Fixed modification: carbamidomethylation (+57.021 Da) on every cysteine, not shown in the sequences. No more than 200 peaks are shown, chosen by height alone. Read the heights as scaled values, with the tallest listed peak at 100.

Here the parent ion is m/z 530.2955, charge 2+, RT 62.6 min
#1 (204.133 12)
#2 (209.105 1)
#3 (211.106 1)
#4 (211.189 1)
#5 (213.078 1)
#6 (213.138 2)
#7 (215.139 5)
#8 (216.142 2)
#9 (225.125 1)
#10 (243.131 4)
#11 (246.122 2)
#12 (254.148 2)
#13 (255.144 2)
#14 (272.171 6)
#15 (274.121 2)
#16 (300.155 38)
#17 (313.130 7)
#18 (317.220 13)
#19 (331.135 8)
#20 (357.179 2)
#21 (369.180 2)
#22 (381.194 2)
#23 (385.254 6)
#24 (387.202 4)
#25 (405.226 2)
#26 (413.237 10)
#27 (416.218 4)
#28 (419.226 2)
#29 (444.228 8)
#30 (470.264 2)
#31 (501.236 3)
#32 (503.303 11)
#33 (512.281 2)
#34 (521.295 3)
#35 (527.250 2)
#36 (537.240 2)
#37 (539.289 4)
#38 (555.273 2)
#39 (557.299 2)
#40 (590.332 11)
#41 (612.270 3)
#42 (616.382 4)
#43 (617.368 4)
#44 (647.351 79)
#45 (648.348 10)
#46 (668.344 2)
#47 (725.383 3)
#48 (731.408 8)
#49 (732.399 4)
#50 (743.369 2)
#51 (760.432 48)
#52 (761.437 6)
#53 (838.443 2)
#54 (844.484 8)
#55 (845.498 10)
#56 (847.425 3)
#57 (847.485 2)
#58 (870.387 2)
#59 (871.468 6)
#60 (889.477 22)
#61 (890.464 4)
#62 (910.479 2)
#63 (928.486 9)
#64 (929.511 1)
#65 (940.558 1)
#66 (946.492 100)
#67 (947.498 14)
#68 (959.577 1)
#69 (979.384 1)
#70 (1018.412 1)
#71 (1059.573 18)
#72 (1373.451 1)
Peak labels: 946.49 y9, 647.35 y6, 760.43 y7, 300.16 b3, 889.48 y8, 947.50 y9 M+1, 317.22 y3, 204.13 y2, 503.30 y4, 590.33 y5, 413.24 b4, 928.49 y9-H2O, 761.44 y7 M+1, 871.47 y8-H2O, 387.20 int. SWL, 539.29 b6-H2O, 521.30 prec-H2O 2+, 743.37 b7, 557.30 b6, 357.18 int. GELG, 838.44 b8-H2O, 470.26 b5
Best hit: LGELGSWLGK (confidence 99%)
Modifications: none; Calculated monoisotopic mass: 1058.5760 Da; Precursor mass error: +0.4 ppm; Intensity explained: 70%; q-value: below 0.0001; Observed mass: 1058.576 Da

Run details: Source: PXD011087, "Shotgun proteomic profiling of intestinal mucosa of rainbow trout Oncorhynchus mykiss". Biological source: Oncorhynchus mykiss. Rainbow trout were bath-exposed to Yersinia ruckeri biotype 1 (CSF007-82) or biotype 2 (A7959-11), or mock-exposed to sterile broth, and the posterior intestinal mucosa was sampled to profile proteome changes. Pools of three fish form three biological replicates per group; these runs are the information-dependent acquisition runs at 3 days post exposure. The sample: material: posterior intestinal mucosa; treatment: Yersinia ruckeri biotype 2 (A7959-11) bath exposure; time: 3 days post exposure; extract: FASP tryptic digest. Cleavage enzyme: trypsin. MS/MS acquired on TripleTOF 5600.